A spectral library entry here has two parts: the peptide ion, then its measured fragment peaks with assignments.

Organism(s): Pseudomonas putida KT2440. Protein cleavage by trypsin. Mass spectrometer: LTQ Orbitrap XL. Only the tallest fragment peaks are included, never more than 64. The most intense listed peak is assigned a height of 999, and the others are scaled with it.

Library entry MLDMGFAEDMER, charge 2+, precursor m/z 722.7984
104.053: 359 [Imm-M] / 172.115: 198 / 175.119: 109 [y1] / 214.154: 117 /
217.136: 999 [a2] / 241.997: 224 / 245.131: 236 [b2] / 360.157: 592 [b3] /
435.201: 107 [y3] / 535.796: 342 / 603.300: 129 / 679.266: 35 [y5] /
750.307: 304 [y6] / 763.401: 130 / 897.371: 137 [y7] / 922.454: 77 /
954.395: 603 [y8] / 1070.583: 213 / 1085.436: 284 [y9] / 1200.461: 493 [y10] /
1205.587: 183
Confidence: very strong, 99%

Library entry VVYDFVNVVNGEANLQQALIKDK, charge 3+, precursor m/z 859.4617
199.143: 999 [b2] / 214.118: 265 [int(VN)] / 279.097: 182 [int(YD)] / 313.185: 169 [int(VNV)] /
390.233: 436 [y3] / 426.164: 354 [int(YDF)] / 477.233: 72 [b4] / 503.316: 82 [y4] /
514.238: 149 / 525.230: 156 [int(VYDF)] / 687.424: 150 / 771.421: 153 [y14^2] /
820.949: 662 [y15^2] / 927.507: 748 [y17^2] / 977.039: 382 [y18^2] / 1050.576: 79 [y19^2] /
1051.075: 156 [y19^2 isotope] / 1108.085: 173 [y20^2] / 1108.591: 279 [y20^2 isotope] / 1170.683: 72 [y10] /
1189.622: 639 [y21^2] / 1241.720: 187 [y11] / 1324.751: 376 / 1427.774: 273 [y13] /
1541.831: 577 [y14] / 1542.816: 424 / 1640.897: 457 [y15] / 1641.877: 269
Confidence: very strong, 99%

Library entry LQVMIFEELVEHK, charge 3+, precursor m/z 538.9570
120.081: 999 [Imm-F] / 129.102: 120 [y1-18] / 131.118: 510 / 136.076: 56 /
155.117: 131 / 175.119: 210 / 183.112: 215 / 183.148: 127 /
203.121: 278 [int(VM-28)] / 217.137: 234 / 225.122: 123 [b2-17] / 231.115: 481 [int(VM)] /
242.149: 793 [b2] / 253.092: 275 / 284.172: 402 [y2] / 341.215: 118 [b3] /
347.215: 50 / 382.737: 118 / 413.211: 115 [y3] / 512.283: 223 [y4] /
515.764: 53 [y8^2] / 625.367: 189 [y5] / 693.431: 112 / 754.407: 261 [y6] /
883.446: 360 [y7] / 973.472: 51 [b8-17] / 1030.519: 570 [y8] / 1143.601: 109 [y9]
Confidence: very strong, 99%

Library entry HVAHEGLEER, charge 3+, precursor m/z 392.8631
84.045: 80 [Imm-E-18] / 84.081: 98 / 86.097: 386 [Imm-L/I] / 102.055: 409 [Imm-E] /
110.071: 999 [Imm-H] / 129.102: 255 / 175.119: 403 [y1] / 209.121: 556 /
209.139: 40 [a2] / 223.118: 405 [b4^2] / 237.135: 38 [b2] / 244.165: 90 /
287.639: 99 [b5^2] / 290.161: 39 [b3-18] / 304.160: 296 [y2] / 308.171: 136 [b3] /
316.149: 153 [b6^2] / 335.702: 97 / 336.166: 104 / 386.860: 41 [parent-18^3] /
433.203: 170 [y3] / 435.211: 38 [y7^2] / 445.229: 97 [b4] / 472.290: 86 /
603.308: 380 [y5] / 732.354: 179 [y6]
Confidence: very strong, 99%